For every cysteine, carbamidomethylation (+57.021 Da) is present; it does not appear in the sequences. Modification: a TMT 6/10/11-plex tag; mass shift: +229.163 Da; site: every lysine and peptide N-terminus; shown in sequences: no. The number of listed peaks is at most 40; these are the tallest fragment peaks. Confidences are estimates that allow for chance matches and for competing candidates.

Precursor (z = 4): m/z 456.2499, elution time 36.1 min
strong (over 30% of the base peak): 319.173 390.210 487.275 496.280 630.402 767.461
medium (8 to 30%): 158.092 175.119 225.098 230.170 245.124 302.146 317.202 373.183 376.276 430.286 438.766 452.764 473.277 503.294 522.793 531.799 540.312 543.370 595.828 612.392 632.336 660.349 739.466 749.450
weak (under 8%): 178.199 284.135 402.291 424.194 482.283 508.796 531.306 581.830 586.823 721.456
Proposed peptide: SLLSHHSAQELAGSR (confidence 0.99)
Chemical formula: C74[13C]4H129N24[15N]O25; Explained intensity: 88%; Bond coverage: 13 of 14; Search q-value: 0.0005; Measured neutral mass: 1820.970 Da; Peptide ends: one end was not made by the enzyme; Order not shown by the fragments: G13-S14
Ion assignments:
390.210  y_4
767.461  b_5
319.173  y_3
630.402  b_4
496.280  b_7++
487.275  b_7-H2O++
430.286  b_2
543.370  b_3
503.294  y_5
739.466  a_5
522.793  b_8-H2O++
175.119  y_1
595.828  b_9++
531.799  b_8++
452.764  b_6++
749.450  b_5-H2O
158.092  y_1-NH3
225.098  int(SH)
230.170  whole tag
245.124  y_2-NH3
612.392  b_4-H2O
302.146  y_3-NH3
317.202  b_1
632.336  y_6
660.349  b_10++
373.183  y_4-NH3
586.823  b_9-H2O++
402.291  a_2
424.194  int(HSAQ)

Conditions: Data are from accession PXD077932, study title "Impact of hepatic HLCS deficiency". The biological material was derived from Mus musculus. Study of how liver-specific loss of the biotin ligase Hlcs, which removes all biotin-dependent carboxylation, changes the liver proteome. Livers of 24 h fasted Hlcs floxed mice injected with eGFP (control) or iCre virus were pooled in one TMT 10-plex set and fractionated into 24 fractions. Conditions of this sample: run type: fraction series; material: liver; genotype: Hlcs floxed; time: 24 h fasted; tmt mix: eGFP-injected control and iCre-injected Hlcs liver knockout; fraction: 5. The protease used was trypsin. Data were collected with HCD fragmentation on Orbitrap Fusion Lumos.